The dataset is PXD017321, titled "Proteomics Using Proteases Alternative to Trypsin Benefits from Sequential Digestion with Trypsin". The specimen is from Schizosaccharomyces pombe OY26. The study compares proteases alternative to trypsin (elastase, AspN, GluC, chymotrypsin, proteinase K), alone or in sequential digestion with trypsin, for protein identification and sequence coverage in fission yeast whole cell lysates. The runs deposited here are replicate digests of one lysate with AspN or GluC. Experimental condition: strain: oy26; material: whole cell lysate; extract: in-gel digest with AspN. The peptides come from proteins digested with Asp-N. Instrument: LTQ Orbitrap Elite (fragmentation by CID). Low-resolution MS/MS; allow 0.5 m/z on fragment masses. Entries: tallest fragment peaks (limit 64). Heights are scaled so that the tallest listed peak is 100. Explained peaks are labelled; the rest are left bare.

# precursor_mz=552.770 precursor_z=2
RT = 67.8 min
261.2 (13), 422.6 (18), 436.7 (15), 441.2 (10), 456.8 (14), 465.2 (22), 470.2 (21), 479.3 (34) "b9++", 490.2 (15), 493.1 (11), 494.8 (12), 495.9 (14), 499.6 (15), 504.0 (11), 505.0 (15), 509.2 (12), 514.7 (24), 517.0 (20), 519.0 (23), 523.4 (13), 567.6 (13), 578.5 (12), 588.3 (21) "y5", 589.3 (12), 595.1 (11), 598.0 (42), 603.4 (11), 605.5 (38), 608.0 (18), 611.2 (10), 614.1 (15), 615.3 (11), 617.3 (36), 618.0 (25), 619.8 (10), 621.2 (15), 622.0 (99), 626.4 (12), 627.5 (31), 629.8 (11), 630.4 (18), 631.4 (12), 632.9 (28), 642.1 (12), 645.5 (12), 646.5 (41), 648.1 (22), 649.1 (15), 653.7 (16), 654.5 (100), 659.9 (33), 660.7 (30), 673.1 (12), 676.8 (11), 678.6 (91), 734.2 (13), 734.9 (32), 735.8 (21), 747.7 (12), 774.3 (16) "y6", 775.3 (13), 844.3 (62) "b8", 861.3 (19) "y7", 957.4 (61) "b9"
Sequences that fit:
1) DGASWKQAIE (almost certain, 99%)
Formula: C48H73N13O17; Calculated mass: 1103.5247 Da; Matched intensity: 14%; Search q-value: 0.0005; Measured neutral mass: 1103.525 Da; Order taken from the database: D1-A3, K6-A8